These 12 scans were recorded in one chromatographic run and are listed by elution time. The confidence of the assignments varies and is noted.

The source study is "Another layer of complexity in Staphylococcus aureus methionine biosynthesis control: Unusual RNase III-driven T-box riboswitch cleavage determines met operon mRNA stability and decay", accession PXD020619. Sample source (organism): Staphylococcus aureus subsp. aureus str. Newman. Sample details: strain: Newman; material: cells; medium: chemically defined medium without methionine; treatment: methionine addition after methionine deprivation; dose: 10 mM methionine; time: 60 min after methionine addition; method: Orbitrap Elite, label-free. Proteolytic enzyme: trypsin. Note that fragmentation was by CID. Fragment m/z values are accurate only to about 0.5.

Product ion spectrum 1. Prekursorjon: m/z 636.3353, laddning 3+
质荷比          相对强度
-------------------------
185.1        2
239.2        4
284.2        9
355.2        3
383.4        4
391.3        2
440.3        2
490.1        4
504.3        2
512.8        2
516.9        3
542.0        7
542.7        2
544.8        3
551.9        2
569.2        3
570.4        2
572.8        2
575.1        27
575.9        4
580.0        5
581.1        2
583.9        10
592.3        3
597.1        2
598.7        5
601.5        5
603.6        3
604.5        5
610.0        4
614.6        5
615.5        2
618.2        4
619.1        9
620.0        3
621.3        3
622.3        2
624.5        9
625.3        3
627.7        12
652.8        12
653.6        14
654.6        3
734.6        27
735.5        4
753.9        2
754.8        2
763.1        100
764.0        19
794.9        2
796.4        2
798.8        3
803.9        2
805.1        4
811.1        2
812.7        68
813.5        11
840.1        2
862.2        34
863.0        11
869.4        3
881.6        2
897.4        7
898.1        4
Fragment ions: [(516.9, "y9(2+)"), (624.5, "y11(2+) +SQ"), (652.8, "y12(2+) +G"), (734.6, "y13(2+) +Y"), (763.1, "y14(2+) +G"), (812.7, "y15(2+) +V"), (862.2, "y16(2+) +V"), (575.1, "y16(3+)"), (185.1, "b2 +IA"), (284.2, "b3 +V"), (383.4, "b4 +V"), (440.3, "b5 +G")]
Best hit: IAVVGYGSQGH[Carbamidomethyl]AHAQNLK
Confidence: 50%
Also possible: IAVVGYGSQGHAH[Carbamidomethyl]AQNLK 15%
Measured neutral mass: 1905.984 Da

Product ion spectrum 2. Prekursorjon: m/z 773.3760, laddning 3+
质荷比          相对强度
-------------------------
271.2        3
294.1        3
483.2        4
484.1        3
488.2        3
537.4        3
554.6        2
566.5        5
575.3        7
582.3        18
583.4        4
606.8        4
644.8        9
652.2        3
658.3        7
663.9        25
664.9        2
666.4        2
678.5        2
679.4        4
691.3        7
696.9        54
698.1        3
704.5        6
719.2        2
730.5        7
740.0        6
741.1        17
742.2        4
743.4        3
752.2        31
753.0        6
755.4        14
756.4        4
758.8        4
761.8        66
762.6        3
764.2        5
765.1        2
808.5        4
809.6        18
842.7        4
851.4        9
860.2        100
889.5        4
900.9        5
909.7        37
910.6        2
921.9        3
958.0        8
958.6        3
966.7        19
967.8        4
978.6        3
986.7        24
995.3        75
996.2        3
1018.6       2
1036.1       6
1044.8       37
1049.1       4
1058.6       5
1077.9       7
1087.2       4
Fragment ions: [(575.3, "y5"), (704.5, "y6 +E"), (889.5, "y7 +K[Carbamidomethyl]"), (1018.6, "y8 +E"), (752.2, "y12(2+)"), (809.6, "y13(2+) +D"), (860.2, "y14(2+) +T"), (909.7, "y15(2+) +V"), (966.7, "y16(2+) +N"), (644.8, "y16(3+)"), (995.3, "y17(2+) +G"), (663.9, "y17(3+)"), (1044.8, "y18(2+) +V"), (696.9, "y18(3+)"), (1058.6, "b10"), (483.2, "b5-H2O"), (582.3, "b6-H2O or b15(3+)"), (851.4, "y14-NH3(2+) or y14-H2O(2+)")]
Best hit: ETVGNVTDNKELEK[Carbamidomethyl]EGQQDK
Confidence: 50%
Also possible: ETVGNVTDNKELEKE[Carbamidomethyl]GQQDK 10%
Measured neutral mass: 2317.106 Da

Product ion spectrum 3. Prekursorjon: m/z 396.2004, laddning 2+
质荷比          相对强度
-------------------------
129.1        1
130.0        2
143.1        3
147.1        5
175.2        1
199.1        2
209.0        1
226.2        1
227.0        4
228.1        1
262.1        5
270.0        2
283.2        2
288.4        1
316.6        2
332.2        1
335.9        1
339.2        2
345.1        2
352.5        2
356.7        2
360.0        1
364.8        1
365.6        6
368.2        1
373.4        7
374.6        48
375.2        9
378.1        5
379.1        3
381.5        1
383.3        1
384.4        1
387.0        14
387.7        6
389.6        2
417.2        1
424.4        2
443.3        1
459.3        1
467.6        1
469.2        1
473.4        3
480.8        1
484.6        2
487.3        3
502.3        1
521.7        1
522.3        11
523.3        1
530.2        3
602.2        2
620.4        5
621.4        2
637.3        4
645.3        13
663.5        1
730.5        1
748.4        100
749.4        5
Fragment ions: [(147.1, "y1 +K"), (262.1, "y2 +D"), (375.2, "y3 +I"), (522.3, "y4 +F"), (637.3, "y5 +D"), (530.2, "b5"), (645.3, "b6 +D"), (620.4, "y5-NH3"), (387.0, "parent-H2O(2+)"), (523.3, "y4 13C"), (621.4, "y5-NH3 13C")]
Best hit: AT[Dehydrated]DFIDK
Confidence: 85%
Measured neutral mass: 790.386 Da; Residues whose order the peaks leave open: A1-T2

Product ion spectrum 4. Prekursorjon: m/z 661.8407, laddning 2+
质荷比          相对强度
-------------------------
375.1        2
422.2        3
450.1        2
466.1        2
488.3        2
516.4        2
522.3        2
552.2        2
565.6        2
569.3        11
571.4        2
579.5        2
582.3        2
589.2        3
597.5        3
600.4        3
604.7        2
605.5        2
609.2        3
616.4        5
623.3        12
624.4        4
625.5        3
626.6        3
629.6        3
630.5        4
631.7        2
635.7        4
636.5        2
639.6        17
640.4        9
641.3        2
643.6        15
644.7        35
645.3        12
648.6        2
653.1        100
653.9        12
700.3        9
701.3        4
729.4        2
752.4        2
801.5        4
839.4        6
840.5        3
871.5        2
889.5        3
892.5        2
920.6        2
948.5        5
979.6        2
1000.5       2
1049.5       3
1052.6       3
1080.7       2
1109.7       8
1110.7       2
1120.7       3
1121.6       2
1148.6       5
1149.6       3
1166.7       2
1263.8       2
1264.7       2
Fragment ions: [(522.3, "y4"), (623.3, "y5 +T"), (752.4, "y6 +E"), (839.4, "y7 +S"), (1052.6, "y10 +GGV"), (1109.7, "y11 +G"), (571.4, "b6"), (700.3, "b7 +E"), (801.5, "b8 +T"), (948.5, "b9 +F"), (1049.5, "b10 +T"), (1148.6, "b11 +V"), (1120.7, "a11"), (653.1, "parent-H2O(2+)"), (624.4, "y5 13C"), (701.3, "b7 13C"), (840.5, "y7 13C"), (1110.7, "y11 13C"), (1149.6, "b11 13C")]
Best hit: [Carbamidomethyl]-RGGGVSETFTVR
Confidence: 25%
Measured neutral mass: 1321.667 Da

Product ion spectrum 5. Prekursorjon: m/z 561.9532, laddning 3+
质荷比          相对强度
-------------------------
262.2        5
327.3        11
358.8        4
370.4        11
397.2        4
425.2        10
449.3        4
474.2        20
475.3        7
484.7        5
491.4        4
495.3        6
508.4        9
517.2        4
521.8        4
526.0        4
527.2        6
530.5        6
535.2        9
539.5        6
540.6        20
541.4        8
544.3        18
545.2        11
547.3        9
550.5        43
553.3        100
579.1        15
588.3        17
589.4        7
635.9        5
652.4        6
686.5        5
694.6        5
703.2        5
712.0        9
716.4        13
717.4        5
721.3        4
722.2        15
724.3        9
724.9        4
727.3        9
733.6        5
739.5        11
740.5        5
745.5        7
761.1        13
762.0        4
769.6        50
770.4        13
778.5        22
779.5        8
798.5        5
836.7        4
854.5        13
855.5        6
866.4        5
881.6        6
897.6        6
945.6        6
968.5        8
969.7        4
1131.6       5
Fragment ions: [(262.2, "y2 +DK"), (425.2, "y3 +Y"), (553.3, "y4 +K"), (652.4, "y5 +V"), (739.5, "y6 +S"), (370.4, "y6(2+)"), (854.5, "y7 +D"), (968.5, "y8 +N"), (484.7, "y8(2+)"), (327.3, "b2 +[Carbamidomethyl]-RL"), (474.2, "b3 +F"), (588.3, "b4 +N"), (716.4, "b5 +Q"), (358.8, "b5(2+)"), (945.6, "b7 +ND"), (1131.6, "b9 +SV"), (712.0, "b11(2+) +KY"), (769.6, "b12(2+) +D"), (535.2, "y4-H2O"), (475.3, "b3 13C"), (589.4, "b4 13C"), (717.4, "b5 13C"), (740.5, "y6 13C"), (855.5, "y7 13C"), (969.7, "y8 13C")]
Best hit: [Carbamidomethyl]-RLFNQNDSVKYDK
Confidence: 70%
Measured neutral mass: 1682.838 Da

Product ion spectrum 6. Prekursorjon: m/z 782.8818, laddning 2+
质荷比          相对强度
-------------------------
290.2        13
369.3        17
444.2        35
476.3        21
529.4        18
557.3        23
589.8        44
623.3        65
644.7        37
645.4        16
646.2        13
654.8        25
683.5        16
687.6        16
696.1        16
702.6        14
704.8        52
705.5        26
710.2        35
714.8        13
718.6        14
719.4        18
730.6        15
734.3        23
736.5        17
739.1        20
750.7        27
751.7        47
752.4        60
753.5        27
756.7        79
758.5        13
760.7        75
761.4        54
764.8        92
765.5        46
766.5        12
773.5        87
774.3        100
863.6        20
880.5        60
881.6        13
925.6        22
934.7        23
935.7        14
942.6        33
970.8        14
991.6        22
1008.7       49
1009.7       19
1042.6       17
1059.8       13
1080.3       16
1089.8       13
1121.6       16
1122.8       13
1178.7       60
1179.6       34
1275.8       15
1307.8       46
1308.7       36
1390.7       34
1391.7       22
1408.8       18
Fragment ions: [(290.2, "y2 +DR"), (476.3, "y4 +GE"), (623.3, "y5 +F"), (752.4, "y6 +E"), (880.5, "y7 +K"), (1008.7, "y8 +Q"), (1121.6, "y9 +L"), (1178.7, "y10 +G"), (589.8, "y10(2+)"), (1307.8, "y11 +E"), (1408.8, "y12 +T"), (704.8, "y12(2+)"), (444.2, "b4"), (557.3, "b5 +L"), (942.6, "b8 +QKE"), (1089.8, "b9 +F"), (1275.8, "b11 +GE"), (1390.7, "b12 +D"), (863.6, "y7-NH3"), (991.6, "y8-NH3"), (369.3, "b3-H2O"), (925.6, "b8-NH3"), (529.4, "a5"), (696.1, "b12(2+) or y12-H2O(2+)"), (774.3, "parent-H2O(2+)"), (753.5, "y6 13C"), (881.6, "y7 13C"), (1009.7, "y8 13C"), (1122.8, "y9 13C"), (1179.6, "y10 13C"), (1308.7, "y11 13C"), (1391.7, "b12 13C")]
Best hit: [Carbamidomethyl]-VTEGLQKEFGEDR
Confidence: 90%
Measured neutral mass: 1563.749 Da; Residues whose order the peaks leave open: G10-E11

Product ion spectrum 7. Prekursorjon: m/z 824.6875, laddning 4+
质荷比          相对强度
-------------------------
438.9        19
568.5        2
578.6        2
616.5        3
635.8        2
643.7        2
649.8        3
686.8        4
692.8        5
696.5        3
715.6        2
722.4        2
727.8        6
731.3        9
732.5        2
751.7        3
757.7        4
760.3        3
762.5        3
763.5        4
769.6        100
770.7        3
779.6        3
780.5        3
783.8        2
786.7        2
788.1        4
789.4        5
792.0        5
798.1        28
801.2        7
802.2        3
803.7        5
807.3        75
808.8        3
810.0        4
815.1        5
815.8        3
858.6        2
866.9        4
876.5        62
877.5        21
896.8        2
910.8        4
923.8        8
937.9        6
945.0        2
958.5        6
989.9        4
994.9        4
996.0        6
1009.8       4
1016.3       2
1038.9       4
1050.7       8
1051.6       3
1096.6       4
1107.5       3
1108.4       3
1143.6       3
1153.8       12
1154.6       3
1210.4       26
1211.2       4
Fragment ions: [(722.4, "y6"), (876.5, "y8 +PG"), (438.9, "y8(2+)"), (923.8, "b17(2+)"), (731.3, "b20(3+) +TED"), (1153.8, "b21(2+) +D"), (769.6, "b21(3+)"), (1210.4, "b22(2+) +I"), (807.3, "b22(3+)"), (877.5, "y8 13C")]
Best hit: RAGIHVTAEVTPHHLLLTEDDIPGNNAIYK with an M+1 precursor
Confidence: 98%
Measured neutral mass: 3294.721 Da (M+1 peak); Residues whose order the peaks leave open: R1-L17, T18-D20, P23-G24, N25-K30

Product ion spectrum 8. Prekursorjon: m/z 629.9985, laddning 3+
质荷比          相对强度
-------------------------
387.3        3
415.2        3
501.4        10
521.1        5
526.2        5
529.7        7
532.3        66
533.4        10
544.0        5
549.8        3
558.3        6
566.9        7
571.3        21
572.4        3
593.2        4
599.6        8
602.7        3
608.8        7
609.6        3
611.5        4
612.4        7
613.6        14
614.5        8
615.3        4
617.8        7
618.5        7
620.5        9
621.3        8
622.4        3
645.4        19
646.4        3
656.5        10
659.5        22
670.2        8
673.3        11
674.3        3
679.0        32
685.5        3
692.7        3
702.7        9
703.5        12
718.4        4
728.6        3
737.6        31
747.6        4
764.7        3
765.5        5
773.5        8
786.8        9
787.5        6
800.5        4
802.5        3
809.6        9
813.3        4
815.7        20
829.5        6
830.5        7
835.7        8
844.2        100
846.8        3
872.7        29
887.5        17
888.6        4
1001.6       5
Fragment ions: [(532.3, "y4"), (645.4, "y5 +L"), (773.5, "y6 +Q"), (830.5, "y7 +G"), (887.5, "y8 +G"), (659.5, "y12(2+)"), (737.6, "y13(2+) +R"), (786.8, "y14(2+) +V"), (815.7, "y15(2+) +G"), (844.2, "y16(2+) +G"), (872.7, "y17(2+) +G"), (415.2, "b5"), (571.3, "b6 +R"), (1001.6, "b10"), (501.4, "b10(2+)"), (558.3, "b12(2+) +GG"), (679.0, "b14(2+) +QL"), (533.4, "y4 13C"), (572.4, "b6 13C"), (646.4, "y5 13C"), (888.6, "y8 13C")]
Best hit: [Carbamidomethyl]-SGGGVRPGFEGGQLPLFR
Confidence: 70%
Measured neutral mass: 1886.974 Da

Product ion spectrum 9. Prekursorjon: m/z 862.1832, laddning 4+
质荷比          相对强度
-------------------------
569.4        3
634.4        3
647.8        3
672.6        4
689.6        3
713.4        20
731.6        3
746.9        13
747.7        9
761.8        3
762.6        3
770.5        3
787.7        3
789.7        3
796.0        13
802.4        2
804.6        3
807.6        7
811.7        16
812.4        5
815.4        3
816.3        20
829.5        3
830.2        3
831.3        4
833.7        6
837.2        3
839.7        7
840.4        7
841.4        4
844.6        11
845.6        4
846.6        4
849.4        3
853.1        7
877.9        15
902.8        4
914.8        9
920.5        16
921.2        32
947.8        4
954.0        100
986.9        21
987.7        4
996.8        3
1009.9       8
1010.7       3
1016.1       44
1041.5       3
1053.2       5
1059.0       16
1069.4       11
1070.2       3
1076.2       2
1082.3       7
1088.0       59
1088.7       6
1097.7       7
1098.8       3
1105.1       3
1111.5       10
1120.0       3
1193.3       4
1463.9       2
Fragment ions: [(634.4, "y5"), (1069.4, "y18(2+)"), (713.4, "y18(3+)"), (746.9, "y19(3+) +T"), (1193.3, "y20(2+) +F"), (796.0, "y20(3+)"), (920.5, "y23(3+) +ENM"), (986.9, "y25(3+) +VV"), (1088.0, "y28(3+) +SES"), (1111.5, "y29(3+) +A"), (815.4, "b8"), (569.4, "b6-H2O"), (914.8, "y23-H2O(3+) or y23-NH3(3+)")]
Best hit: LASESVVENMFTPVHDDNLKNEVIEAKPYR with an M+1 precursor
Confidence: 40%
Also possible: LASESVVENMFTPVHDDNLKN[Deamidated]EVIEAKPYR 25%; LASESVVENMFTPVHDDN[Deamidated]LKNEVIEAKPYR 20%
Measured neutral mass: 3444.704 Da (M+1 peak)

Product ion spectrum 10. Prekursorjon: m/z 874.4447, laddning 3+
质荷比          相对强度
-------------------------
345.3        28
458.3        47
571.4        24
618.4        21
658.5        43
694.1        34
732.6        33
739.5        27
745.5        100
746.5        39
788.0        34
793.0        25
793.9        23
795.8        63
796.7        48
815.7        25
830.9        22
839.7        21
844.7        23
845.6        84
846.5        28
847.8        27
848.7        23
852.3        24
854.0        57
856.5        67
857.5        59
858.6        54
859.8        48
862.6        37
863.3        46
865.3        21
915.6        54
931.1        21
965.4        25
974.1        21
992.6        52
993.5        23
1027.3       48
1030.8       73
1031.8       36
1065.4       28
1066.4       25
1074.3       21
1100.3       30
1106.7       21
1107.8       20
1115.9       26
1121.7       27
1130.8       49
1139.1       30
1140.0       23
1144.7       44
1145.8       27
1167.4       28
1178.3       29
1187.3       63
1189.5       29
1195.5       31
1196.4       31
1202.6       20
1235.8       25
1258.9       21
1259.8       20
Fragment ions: [(345.3, "y3 +IGR"), (458.3, "y4 +I"), (571.4, "y5 +L"), (658.5, "y6 +S"), (745.5, "y7 +S"), (858.6, "y8 +L"), (915.6, "y9 +G"), (1030.8, "y10 +N[Deamidated]"), (1144.7, "y11 +N"), (1258.9, "y12 +N"), (694.1, "y13(2+) +Q"), (815.7, "y15(2+) +NE"), (1027.3, "y18(2+) +YIF"), (732.6, "b6"), (845.6, "b7 +I"), (992.6, "b8 +F"), (1106.7, "b9 +N"), (1235.8, "b10 +E"), (618.4, "b10(2+)"), (739.5, "b12(2+) +QN"), (854.0, "b14(2+) +NN[Deamidated]"), (1195.5, "b21(2+)"), (1139.1, "b20(2+) or y20-H2O(2+)"), (746.5, "y7 13C"), (846.5, "b7 13C"), (993.5, "b8 13C"), (1031.8, "y10 13C"), (1145.8, "y11 13C"), (1259.8, "y12 13C")]
Best hit: KPTQNYIFNEQNNN[Deamidated]GLSSLIIGR
Confidence: 95%
Measured neutral mass: 2620.312 Da; Residues whose order the peaks leave open: K1-N5, G22-R23

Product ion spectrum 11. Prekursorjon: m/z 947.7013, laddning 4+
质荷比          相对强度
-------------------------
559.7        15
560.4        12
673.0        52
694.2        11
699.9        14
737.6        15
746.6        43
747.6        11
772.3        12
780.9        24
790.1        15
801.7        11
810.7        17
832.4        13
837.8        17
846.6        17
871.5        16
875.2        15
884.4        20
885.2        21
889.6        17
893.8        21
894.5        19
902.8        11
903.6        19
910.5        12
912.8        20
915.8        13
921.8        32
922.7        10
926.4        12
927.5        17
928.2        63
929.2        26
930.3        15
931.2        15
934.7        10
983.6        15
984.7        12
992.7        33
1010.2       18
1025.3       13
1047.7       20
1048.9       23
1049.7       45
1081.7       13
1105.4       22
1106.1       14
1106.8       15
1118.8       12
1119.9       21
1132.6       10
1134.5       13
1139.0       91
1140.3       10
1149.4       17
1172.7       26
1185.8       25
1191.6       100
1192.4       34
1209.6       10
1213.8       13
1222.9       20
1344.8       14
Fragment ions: [(1118.8, "y10"), (1344.8, "y12 +PE"), (673.0, "y12(2+)"), (746.6, "y13(2+) +F"), (928.2, "y16(2+) +SM[Oxidation]E"), (992.7, "y17(2+) +E"), (1048.9, "y18(2+) +L"), (1139.0, "y30(3+)"), (1191.6, "y32(3+) +GT"), (846.6, "b16(2+)"), (1222.9, "b22(2+)")]
Best hit: DTGTGDTLC[Carbamidomethyl]GEKN[Deamidated]DIILESM[Oxidation]EFPEPVIHLSVEPK
Confidence: 75%
Measured neutral mass: 3786.776 Da

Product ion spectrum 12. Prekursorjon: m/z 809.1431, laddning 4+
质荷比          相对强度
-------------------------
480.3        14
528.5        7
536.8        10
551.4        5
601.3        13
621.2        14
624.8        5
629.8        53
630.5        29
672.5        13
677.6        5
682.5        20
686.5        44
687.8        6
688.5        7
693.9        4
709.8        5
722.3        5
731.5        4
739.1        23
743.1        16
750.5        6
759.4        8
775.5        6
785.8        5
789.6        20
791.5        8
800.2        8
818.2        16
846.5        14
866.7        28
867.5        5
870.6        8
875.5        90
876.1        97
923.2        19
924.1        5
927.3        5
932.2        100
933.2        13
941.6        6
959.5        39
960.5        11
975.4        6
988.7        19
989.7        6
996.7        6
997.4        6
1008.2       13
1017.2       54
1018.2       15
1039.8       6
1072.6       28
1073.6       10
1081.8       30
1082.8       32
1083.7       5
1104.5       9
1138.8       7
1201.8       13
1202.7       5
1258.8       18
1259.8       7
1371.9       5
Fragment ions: [(480.3, "y4"), (551.4, "y5 +A"), (688.5, "y6 +H"), (975.4, "y9 +ATD"), (682.5, "y12(2+) +DC[Carbamidomethyl]I"), (739.1, "y13(2+) +I"), (789.6, "y14(2+) +T"), (818.2, "y15(2+) +G"), (875.5, "y16(2+) +D"), (932.2, "y17(2+) +L"), (988.7, "y18(2+) +L"), (1017.2, "y19(2+) +G"), (1081.8, "y20(2+) +E"), (775.5, "b6"), (846.5, "b7 +A"), (959.5, "b8 +L"), (1072.6, "b9 +L"), (536.8, "b9(2+)"), (1201.8, "b10 +E"), (601.3, "b10(2+)"), (1258.8, "b11 +G"), (629.8, "b11(2+)"), (1371.9, "b12 +L"), (686.5, "b12(2+)"), (743.1, "b13(2+) +L"), (866.7, "y16-H2O(2+)"), (923.2, "y17-H2O(2+)"), (1008.2, "y19-H2O(2+)"), (941.6, "b8-H2O"), (870.6, "b16-H2O(2+)"), (960.5, "b8 13C"), (1202.7, "b10 13C"), (1259.8, "b11 13C")]
Best hit: [Carbamidomethyl]-STEDREALLEGLLDGTIDC[Carbamidomethyl]IATDHAPHAR
Confidence: 40%
Also possible: STED[Carbamidomethyl]REALLEGLLDGTIDC[Carbamidomethyl]IATDHAPHAR 10%; STE[Carbamidomethyl]DREALLEGLLDGTIDC[Carbamidomethyl]IATDHAPHAR 5%; STEDRE[Carbamidomethyl]ALLEGLLDGTIDC[Carbamidomethyl]IATDHAPHAR 5%
Measured neutral mass: 3232.543 Da